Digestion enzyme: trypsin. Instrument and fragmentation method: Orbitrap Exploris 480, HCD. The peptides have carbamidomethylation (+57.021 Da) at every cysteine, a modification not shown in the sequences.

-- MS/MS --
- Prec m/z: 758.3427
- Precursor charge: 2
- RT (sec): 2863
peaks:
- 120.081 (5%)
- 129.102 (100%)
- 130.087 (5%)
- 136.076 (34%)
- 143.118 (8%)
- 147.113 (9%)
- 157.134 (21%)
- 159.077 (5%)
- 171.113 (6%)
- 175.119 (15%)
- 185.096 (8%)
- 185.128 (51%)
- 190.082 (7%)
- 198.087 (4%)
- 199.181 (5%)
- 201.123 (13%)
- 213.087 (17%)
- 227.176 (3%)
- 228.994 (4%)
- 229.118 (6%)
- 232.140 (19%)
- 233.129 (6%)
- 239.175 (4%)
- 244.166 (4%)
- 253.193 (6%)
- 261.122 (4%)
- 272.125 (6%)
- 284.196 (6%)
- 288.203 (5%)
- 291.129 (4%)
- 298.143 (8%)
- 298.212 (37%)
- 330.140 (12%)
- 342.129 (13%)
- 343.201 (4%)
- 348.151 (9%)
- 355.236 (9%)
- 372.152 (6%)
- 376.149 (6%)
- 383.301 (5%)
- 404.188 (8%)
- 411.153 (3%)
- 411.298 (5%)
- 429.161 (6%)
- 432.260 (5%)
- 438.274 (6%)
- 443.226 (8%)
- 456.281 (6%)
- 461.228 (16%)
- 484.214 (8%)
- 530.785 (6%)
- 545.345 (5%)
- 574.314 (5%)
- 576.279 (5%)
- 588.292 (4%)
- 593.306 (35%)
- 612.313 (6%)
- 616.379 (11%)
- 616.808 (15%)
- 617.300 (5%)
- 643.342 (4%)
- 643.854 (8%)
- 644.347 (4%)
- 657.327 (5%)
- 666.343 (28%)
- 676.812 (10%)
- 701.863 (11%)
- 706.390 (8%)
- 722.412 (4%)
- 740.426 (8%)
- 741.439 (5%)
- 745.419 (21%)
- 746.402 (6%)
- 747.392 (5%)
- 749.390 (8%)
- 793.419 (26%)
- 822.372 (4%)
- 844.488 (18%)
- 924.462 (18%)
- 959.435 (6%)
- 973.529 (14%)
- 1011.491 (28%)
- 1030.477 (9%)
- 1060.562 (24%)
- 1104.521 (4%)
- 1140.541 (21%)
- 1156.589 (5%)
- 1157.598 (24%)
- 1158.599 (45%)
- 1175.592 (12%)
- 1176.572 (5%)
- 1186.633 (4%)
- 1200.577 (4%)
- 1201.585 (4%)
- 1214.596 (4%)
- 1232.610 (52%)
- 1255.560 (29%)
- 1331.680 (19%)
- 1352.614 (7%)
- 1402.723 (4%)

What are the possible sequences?
1) YPDESMSLPTGYR [high]

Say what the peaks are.
175.119 [y1+], 593.306 [y5+], 706.390 [y6+], 793.419 [y7+], 924.462 [y8+], 1011.491 [y9+], 1140.541 [y10+], 1255.560 [y11+], 1352.614 [y12+], 676.812 [y12++], 261.122 [b2+], 376.149 [b3+], 576.279 [y5-NH3+], 233.129 [a2+], 348.151 [a3+], 342.129 [internal PDE], 429.161 [internal PDES], 136.076 [imm Y]